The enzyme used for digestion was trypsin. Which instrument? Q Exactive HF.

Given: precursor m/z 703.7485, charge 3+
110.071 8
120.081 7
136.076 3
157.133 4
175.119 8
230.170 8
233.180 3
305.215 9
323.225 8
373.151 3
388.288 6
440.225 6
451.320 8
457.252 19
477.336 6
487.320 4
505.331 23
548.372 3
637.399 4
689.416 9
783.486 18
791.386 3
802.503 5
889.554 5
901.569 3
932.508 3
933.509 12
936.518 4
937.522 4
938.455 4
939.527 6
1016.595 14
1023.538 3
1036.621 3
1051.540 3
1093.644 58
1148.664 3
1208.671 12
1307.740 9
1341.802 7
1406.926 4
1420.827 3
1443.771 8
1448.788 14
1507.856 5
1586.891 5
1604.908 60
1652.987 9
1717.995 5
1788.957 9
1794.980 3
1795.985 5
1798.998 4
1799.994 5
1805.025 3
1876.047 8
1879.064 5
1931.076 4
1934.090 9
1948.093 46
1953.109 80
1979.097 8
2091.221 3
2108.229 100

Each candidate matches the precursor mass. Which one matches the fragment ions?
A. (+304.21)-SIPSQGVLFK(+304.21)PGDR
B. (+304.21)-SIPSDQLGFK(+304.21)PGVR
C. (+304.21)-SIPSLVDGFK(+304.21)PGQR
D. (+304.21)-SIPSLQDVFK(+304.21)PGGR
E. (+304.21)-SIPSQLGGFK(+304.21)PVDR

It is C, (+304.21)-SIPSLVDGFK(+304.21)PGQR. How many b and y ions match? 7 for A, 8 for B, 17 for C, 9 for D and 7 for E.

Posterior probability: 99%
Fragment matches: 120.081: immonium F, 175.119: y1, 305.215: tag ion, 440.225: y4-NH3, 457.252: y4, 477.336: a2, 487.320: b2-H2O, 505.331: b2, 637.399: internal-GFK(+304.21), 689.416: b4, 802.503: b5, 889.554: y5, 901.569: b6, 1016.595: b7, 1036.621: y6, 1093.644: y7, 1208.671: y8, 1307.740: y9, 1420.827: y10, 1507.856: y11, 1586.891: y12-H2O, 1604.908: y12, 1652.987: b10, 1717.995: y13